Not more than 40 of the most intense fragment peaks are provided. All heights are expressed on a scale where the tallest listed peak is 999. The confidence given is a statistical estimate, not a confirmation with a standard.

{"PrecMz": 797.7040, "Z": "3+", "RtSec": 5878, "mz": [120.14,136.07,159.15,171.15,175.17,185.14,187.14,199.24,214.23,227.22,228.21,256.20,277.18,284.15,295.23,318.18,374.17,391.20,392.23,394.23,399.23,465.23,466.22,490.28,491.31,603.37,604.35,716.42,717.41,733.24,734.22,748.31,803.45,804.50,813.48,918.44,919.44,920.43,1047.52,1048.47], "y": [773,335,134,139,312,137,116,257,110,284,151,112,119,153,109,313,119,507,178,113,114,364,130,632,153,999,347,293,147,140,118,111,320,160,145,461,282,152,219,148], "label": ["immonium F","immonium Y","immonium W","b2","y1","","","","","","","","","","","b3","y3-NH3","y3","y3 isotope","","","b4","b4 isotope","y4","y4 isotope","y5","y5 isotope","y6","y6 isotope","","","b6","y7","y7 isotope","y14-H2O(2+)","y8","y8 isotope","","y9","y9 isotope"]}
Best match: VAFM(ox)PWN(deam)GYNFEDSILVSER
Assignment confidence: 75%
Lower-ranked matches: VAFM(ox)PWNGYN(deam)FEDSILVSER, probability 15%

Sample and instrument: Organism: Salmonella phage SPN3US. Experimental condition: material: cells; medium: M9CA medium with glucose. The protease here was trypsin. MS instrument: Orbitrap Fusion Lumos. Fragments were measured at unit resolution, so match them within 0.5 m/z.